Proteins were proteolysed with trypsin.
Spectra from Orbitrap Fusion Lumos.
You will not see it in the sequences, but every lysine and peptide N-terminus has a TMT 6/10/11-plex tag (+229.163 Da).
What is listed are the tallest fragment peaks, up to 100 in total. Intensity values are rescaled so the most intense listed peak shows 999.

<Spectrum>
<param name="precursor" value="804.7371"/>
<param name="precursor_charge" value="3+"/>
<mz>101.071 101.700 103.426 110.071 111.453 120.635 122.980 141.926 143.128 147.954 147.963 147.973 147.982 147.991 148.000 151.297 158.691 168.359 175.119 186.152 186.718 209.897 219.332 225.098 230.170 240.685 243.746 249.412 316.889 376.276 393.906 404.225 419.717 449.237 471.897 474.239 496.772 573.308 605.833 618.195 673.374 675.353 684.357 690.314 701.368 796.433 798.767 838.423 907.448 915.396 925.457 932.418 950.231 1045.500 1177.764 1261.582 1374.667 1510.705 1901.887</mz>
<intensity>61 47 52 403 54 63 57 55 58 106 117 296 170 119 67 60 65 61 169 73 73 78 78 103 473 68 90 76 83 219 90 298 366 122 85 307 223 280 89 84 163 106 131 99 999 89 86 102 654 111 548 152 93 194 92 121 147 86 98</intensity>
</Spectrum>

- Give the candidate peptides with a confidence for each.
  {"EDVQHSIITDLQNGNDQTR": 0.99}

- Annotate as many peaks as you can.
  101.071 imm(Q)
110.071 imm(H)
175.119 y1
225.098 int. HS
230.170 tag ion
404.225 y3
419.717 b5^2
474.239 b2
573.308 b3
673.374 a4
675.353 b10-H2O^2
684.357 b10^2
690.314 y6
701.368 b4
838.423 b5
907.448 b6-H2O
915.396 y8-NH3
925.457 b6
932.418 y8
1045.500 y9
1261.582 y11
1374.667 y12

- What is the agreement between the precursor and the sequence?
  Against the calculated m/z of 804.7366, the error is +0.6 ppm.

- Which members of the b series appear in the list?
  b2, b3, b4, b5, b6 and b10.